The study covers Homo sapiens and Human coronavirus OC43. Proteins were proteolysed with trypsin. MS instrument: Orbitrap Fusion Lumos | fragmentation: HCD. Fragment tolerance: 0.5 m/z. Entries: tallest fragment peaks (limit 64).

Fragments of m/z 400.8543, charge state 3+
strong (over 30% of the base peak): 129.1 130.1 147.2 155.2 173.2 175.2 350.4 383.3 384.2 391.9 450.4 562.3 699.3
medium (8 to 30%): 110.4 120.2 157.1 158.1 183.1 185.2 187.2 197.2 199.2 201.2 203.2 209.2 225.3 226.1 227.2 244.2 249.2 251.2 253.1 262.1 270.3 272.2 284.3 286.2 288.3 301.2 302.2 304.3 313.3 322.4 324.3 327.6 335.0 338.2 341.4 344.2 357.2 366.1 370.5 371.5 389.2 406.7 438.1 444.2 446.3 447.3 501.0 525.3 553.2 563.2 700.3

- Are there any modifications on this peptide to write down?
  None.

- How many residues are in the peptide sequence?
  Residues: 11.

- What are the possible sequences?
  EATSLHDANDK 99%

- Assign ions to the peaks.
  129.1 y1-H2O | 147.2 y1 | 173.2 a2 | 183.1 b2-H2O | 201.2 b2 | 244.2 y2-H2O | 262.1 y2 | 350.4 y6²⁺ | 389.2 b4 | 406.7 y7²⁺ | 447.3 y4 | 450.4 y8²⁺ | 501.0 y9²⁺ | 562.3 y5 | 563.2 y5 isotope | 699.3 y6 | 700.3 y6 isotope